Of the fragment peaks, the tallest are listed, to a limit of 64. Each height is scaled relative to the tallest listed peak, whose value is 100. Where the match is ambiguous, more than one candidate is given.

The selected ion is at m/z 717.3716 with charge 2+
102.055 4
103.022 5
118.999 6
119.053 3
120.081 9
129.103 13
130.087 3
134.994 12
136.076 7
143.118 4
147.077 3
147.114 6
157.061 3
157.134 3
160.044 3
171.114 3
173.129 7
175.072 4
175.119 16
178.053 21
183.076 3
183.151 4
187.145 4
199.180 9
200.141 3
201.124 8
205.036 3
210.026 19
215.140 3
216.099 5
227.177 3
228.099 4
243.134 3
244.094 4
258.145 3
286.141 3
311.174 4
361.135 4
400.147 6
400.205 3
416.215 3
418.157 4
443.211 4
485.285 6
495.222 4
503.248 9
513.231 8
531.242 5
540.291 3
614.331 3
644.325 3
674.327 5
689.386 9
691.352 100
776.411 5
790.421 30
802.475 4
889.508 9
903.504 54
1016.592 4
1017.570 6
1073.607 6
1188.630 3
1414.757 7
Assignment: SSADGILVPGGFGTR
Probability: 99%
Chemical formula: C62H100N18O21
Monoisotopic mass: 1432.7310 Da
Matched intensity: 59%
Cleavages seen: 8 of 14
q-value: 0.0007
Protein match: CTP synthase 2 (URA8, P38627)
Position in protein: 367-381
Precursor neutral mass: 1432.729 Da
Termini: one end was not made by the enzyme
Assigned peaks: 120.081 imm(F), 143.118 int(GI-CO), 147.077 a2, 157.061 b2-H2O, 171.114 int(GI), 175.072 b2, 175.119 y1, 199.180 int(IL-CO), 227.177 int(IL), 228.099 b3-H2O, 244.094 int(ADG), 286.141 int(DGI), 311.174 int(VPGG), 361.135 b4, 400.147 b5-H2O, 418.157 b5, 503.248 a6, 513.231 b6-H2O, 531.242 b6, 644.325 b7, 674.327 y7-NH3, 691.352 y7, 790.421 y8, 903.504 y9, 1016.592 y10, 1073.607 y11, 1188.630 y12

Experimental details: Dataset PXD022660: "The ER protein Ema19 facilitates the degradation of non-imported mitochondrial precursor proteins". The study covers Chlamydomonas reinhardtii and Saccharomyces cerevisiae. Recorded for this sample: material: cell lysate; medium: full medium with 2% glucose; extract: GFP-Trap co-immunoprecipitation, on-bead tryptic digest. Cleavage enzyme: trypsin. Data were collected on Q Exactive HF. Fragments with a clear isotope pattern were recalculated as singly charged ions.